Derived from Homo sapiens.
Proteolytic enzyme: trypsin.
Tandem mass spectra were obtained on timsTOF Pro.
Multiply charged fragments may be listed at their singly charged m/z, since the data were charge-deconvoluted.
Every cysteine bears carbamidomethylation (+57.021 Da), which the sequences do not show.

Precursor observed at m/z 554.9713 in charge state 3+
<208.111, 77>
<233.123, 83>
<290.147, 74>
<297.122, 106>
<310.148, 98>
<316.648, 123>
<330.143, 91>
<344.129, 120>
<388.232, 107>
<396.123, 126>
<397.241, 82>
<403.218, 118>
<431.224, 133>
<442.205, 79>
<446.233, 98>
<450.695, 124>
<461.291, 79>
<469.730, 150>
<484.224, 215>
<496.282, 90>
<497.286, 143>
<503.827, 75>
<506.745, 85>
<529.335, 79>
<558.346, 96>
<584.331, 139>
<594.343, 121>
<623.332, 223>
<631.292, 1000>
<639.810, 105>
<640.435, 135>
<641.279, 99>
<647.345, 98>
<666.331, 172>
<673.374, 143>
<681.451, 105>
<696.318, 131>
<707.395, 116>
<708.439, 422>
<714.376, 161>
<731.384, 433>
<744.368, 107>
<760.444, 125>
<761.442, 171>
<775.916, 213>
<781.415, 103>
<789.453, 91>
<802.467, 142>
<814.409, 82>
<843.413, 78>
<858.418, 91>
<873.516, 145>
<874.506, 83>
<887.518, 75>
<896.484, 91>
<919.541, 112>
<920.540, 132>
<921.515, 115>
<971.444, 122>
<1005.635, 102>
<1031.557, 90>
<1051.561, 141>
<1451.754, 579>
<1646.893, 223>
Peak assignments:
330.143 y3-NH3+
469.730 y8-NH3++
484.224 y4+
496.282 internal IRPE
631.292 y5+
708.439 b6+
744.368 y6+
858.418 y7+
919.541 b8+
Best match: IVIRPEPNLFHDGR
Confidence: 90%
Elemental formula: C75H119N23O20 | Intensity explained: 24% | Bonds covered: 5 of 13 | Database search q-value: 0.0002 | Neutral mass: 1661.892 Da | Order not shown by the fragments: I1-E6, H11-R14